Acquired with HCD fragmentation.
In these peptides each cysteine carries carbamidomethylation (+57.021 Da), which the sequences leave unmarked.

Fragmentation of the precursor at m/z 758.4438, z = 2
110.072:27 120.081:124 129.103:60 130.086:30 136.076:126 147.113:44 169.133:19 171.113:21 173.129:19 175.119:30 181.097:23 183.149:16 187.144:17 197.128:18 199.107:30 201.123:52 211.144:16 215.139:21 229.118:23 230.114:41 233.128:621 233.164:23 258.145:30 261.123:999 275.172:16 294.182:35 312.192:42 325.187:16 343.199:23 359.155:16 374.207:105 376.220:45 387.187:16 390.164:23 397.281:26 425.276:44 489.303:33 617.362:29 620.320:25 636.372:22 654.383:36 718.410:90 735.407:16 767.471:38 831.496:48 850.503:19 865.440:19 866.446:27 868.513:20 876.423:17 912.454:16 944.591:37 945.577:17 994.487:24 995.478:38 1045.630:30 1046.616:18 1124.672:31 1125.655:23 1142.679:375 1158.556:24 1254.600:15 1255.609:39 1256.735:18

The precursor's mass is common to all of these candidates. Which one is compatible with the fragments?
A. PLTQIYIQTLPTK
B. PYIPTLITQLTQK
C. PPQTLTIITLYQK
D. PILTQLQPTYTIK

B = PYIPTLITQLTQK.

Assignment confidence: 99%
Identified fragments: 129.103: y(1)-H2O | 130.086: y(1)-NH3 | 136.076: Imm-Y | 147.113: y(1) | 171.113: internal-PT-CO | 181.097: internal-PT-H2O | 183.149: internal-IP-CO | 187.144: internal-TL-CO | 197.128: internal-TL-H2O | 199.107: internal-PT | 211.144: internal-IP | 215.139: internal-TL | 230.114: internal-TQ | 233.128: a(2) | 258.145: y(2)-NH3 | 261.123: b(2) | 275.172: y(2) | 294.182: internal-IPT-H2O | 312.192: internal-IPT | 325.187: internal-ITQ-H2O | 343.199: internal-ITQ | 374.207: b(3) | 376.220: y(3) | 425.276: internal-IPTL | 489.303: y(4) | 617.362: y(5) | 654.383: internal-PTLITQ | 718.410: y(6) | 831.496: y(7) | 1045.630: y(9) | 1124.672: y(10)-H2O | 1125.655: y(10)-NH3 | 1142.679: y(10)